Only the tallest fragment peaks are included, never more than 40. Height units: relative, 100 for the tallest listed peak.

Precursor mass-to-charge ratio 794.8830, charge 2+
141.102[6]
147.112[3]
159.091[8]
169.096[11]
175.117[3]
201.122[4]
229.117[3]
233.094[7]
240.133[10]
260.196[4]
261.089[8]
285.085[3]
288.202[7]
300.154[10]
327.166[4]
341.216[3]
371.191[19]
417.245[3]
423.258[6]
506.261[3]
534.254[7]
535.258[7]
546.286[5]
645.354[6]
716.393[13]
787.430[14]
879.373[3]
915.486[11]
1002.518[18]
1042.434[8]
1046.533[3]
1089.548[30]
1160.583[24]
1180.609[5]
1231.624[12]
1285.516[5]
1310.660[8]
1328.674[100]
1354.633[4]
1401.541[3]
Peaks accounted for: 175.117 -> y1, 288.202 -> y2, 417.245 -> y3, 546.286 -> y4, 645.354 -> y5, 716.393 -> y6, 787.430 -> y7, 915.486 -> y8, 1002.518 -> y9, 1089.548 -> y10, 1160.583 -> y11, 1231.624 -> y12, 1328.674 -> y13, 261.089 -> b2, 1310.660 -> y13-18, 233.094 -> a2, 141.102 -> internal-PA-28, 169.096 -> internal-PA, 201.122 -> internal-VE-28, 229.117 -> internal-VE, 240.133 -> internal-PAA, 300.154 -> internal-AVE, 327.166 -> internal-PAAS, 371.191 -> internal-AAVE
Interpretation: MEPAASSQAAVEELR (firm, 99%)
PTMs: none
Formula: C65H109N19O25S
Intensity explained: 82%
Backbone bonds with an ion: 13 of 14
Protein: SH3 domain-containing kinase-binding protein 1 (SH3KBP1, Q96B97)
Taxon: Homo sapiens
Residues the ladder does not order: M1-E2

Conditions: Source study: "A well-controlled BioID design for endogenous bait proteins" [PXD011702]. This one is from Homo sapiens. The study develops a BioID proximity-labelling design for endogenous p53 in which a T2A-BirA* module is knocked into the TP53 locus and a base editor converts T2A cleavage into a p53-BirA* fusion, giving isogenic control and bait populations. Endogenous-design samples are compared with forced overexpression of p53-BirA* and parental controls by label-free quantification after doxorubicin treatment, in biological triplicate. HCT116 cells, doxorubicin 1 µM and biotin 50 µM for 24 h, RIPA lysis, streptavidin bead enrichment of biotinylated proteins, on-bead trypsin digestion, label-free LC-MS/MS on Q Exactive (HCD). Conditions of this sample: strain: HCT116; material: cells; treatment: doxorubicin and biotin; dose: doxorubicin 1 µM; biotin 50 µM; time: 24 h; medium: McCoy's 5A with dialyzed FBS; extract: streptavidin enrichment of biotinylated proteins. Proteolysis was carried out with trypsin. Instrument used: Q Exactive. Fragment peaks have been charge-reduced to 1+ wherever their charge could be determined.